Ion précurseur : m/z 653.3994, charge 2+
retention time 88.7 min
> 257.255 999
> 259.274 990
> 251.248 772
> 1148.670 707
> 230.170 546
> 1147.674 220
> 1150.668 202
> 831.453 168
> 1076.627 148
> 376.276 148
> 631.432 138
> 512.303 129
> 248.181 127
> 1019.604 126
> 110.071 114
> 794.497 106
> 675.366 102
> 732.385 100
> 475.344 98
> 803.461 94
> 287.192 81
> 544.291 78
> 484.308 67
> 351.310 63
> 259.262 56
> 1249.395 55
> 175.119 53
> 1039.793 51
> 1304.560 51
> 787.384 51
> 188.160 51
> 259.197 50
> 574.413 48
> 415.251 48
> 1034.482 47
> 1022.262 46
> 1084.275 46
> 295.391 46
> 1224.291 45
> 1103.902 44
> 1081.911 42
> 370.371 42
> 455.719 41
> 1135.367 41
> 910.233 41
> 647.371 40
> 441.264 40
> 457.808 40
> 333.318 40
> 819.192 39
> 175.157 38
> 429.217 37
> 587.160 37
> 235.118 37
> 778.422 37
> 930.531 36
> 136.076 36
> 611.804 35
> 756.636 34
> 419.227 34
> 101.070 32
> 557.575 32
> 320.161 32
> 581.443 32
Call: [TMT6plex]-GPGAYGVVK[TMT6plex] (99%)
Mods: a TMT 6/10/11-plex tag on the N-terminus and a TMT 6/10/11-plex tag on K9; Molecular formula: C55[13C]8H102N12[15N]2O15; Monoisotopic mass: 1304.7858 Da; Error: -1.2 ppm; Share of listed intensity explained: 27%; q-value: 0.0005; Order taken from the database: P2-G3
Marked peaks: y1 (376.276), y2 (475.344), y3 (574.413), y4 (631.432), y5 (794.497), y8 (1019.604), b1 (287.192), b3 (441.264), b4 (512.303), b5 (675.366), b6 (732.385), b7 (831.453), b8 (930.531), a1 (259.197), a4 (484.308), a5 (647.371), a7 (803.461), imm(Y) (136.076), tag ion (230.170)

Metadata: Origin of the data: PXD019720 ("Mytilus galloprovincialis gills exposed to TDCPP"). The sample analysed here came from Mytilus galloprovincialis. The sample: run type: fraction series; material: gills; mixed conditions: control, solvent control (acetone) and TDCPP 10 µg/L at 7 and 28 days; extract: high pH reversed-phase peptide fraction; fraction: fraction 6. Peptides were generated by digestion with trypsin. MS instrument: LTQ Orbitrap Elite.